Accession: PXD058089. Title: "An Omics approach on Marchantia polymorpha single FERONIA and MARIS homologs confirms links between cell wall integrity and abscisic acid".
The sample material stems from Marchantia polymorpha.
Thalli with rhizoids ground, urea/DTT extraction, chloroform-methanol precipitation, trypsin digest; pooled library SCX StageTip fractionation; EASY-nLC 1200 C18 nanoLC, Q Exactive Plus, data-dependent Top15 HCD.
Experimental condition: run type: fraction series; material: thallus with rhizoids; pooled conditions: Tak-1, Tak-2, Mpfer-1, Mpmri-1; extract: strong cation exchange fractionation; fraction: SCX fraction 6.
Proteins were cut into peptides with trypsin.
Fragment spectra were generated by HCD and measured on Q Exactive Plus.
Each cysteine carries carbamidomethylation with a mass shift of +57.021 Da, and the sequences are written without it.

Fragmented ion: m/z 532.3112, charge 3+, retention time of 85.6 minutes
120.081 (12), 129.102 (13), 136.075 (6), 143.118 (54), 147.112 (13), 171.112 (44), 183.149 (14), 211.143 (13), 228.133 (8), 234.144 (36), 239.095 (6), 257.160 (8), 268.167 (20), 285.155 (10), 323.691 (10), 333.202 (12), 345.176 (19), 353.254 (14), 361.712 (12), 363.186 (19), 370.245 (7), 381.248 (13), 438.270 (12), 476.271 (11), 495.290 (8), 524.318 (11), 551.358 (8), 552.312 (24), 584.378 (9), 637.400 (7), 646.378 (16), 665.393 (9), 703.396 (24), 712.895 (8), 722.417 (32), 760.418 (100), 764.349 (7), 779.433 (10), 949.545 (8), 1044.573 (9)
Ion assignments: [(147.112, "y1 +K"), (234.144, "y2 +S"), (363.186, "y3 +E"), (476.271, "y4 +I"), (646.378, "y6 +LG"), (323.691, "y6(2+)"), (703.396, "y7 +G"), (760.418, "y8 +G"), (1044.573, "y12"), (171.112, "b2 +VA"), (268.167, "b3 +P"), (381.248, "b4 +L"), (438.270, "b5 +G"), (551.358, "b6 +L"), (665.393, "b8 +GG"), (722.417, "b9 +G"), (949.545, "b12 +LGG"), (129.102, "y1-H2O"), (345.176, "y3-H2O"), (143.118, "a2"), (353.254, "a4"), (637.400, "a8"), (183.149, "int(PL-CO)"), (211.143, "int(PL)"), (228.133, "int(GLG)"), (285.155, "int(GLGG)"), (495.290, "int(PLGLGG)")]
Top candidate: VAPLGLGGGLGGLGIESK
Chance of being right: 99%
Alternatives: none
Molecular formula: C71H123N19O22 | Precursor error: +1.7 ppm | Explained intensity: 81% | Cleavages seen: 14 of 17 | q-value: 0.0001